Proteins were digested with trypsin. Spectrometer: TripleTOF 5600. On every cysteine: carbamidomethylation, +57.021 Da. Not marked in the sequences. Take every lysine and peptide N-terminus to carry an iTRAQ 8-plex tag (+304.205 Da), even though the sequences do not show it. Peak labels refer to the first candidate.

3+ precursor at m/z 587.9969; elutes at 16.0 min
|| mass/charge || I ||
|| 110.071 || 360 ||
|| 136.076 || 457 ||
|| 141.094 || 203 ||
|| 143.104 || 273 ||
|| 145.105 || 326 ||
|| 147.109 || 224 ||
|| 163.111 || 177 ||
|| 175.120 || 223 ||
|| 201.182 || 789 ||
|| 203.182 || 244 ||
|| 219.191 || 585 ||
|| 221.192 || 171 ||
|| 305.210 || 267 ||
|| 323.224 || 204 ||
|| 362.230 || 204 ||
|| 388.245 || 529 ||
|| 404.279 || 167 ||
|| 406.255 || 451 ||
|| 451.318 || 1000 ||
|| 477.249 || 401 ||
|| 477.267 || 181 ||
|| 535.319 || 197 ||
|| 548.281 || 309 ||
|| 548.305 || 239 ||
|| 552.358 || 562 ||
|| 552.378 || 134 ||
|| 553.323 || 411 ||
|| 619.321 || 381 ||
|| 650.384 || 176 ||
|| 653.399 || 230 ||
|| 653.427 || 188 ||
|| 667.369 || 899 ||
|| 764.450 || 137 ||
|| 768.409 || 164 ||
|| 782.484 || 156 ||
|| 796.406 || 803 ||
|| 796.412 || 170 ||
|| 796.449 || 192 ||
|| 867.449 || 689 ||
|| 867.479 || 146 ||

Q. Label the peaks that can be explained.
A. 451.318 -> y1; 667.369 -> b3; 867.449 -> b5; 552.358 -> y2; 406.255 -> b1; 553.323 -> b2; 305.210 -> intact tag; 548.305 -> y7^2; 653.399 -> y3; 535.319 -> b2-H2O; 796.412 -> b4; 768.409 -> a4; 764.450 -> y4-H2O

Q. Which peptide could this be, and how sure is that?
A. TFNEALETTK
Match confidence: 0.99

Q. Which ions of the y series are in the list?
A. y1, y2, y3 and y7.

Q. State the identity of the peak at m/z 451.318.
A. m/z 451.318 represents y1, namely the last residue (K), charge 1+.